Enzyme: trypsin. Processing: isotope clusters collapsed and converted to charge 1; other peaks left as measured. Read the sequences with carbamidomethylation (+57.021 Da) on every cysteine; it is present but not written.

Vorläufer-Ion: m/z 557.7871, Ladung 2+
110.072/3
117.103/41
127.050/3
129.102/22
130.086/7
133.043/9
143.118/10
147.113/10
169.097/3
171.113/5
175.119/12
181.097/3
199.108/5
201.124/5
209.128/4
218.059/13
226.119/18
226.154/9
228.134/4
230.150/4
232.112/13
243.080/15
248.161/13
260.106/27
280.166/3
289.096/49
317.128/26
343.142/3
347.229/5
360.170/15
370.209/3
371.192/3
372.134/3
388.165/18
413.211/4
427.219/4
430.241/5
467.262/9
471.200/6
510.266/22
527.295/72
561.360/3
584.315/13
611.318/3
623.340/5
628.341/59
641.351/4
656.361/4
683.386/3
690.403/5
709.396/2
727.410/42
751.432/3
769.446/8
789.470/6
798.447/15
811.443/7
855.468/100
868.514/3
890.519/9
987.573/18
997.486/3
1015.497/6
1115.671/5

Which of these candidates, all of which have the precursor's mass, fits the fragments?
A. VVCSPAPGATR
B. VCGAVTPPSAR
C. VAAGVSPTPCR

Answer B: VCGAVTPPSAR.

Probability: 99%
Peak labels: {"855.468": "y_9", "527.295": "y_5", "628.341": "y_6", "289.096": "int CGA", "727.410": "y_7", "260.106": "b_2", "317.128": "b_3", "510.266": "y_5-NH3", "388.165": "b_4", "798.447": "y_8", "360.170": "a_4", "232.112": "a_2", "218.059": "int CG", "175.119": "y_1", "143.118": "int AV-CO", "133.043": "Imm-C(cam)", "1015.497": "y_10", "199.108": "int TP", "430.241": "y_4", "171.113": "int AV", "201.124": "int VT", "413.211": "y_4-NH3", "228.134": "int GAV", "611.318": "y_6-NH3", "997.486": "y_10-H2O", "181.097": "int TP-H2O", "709.396": "y_7-H2O"}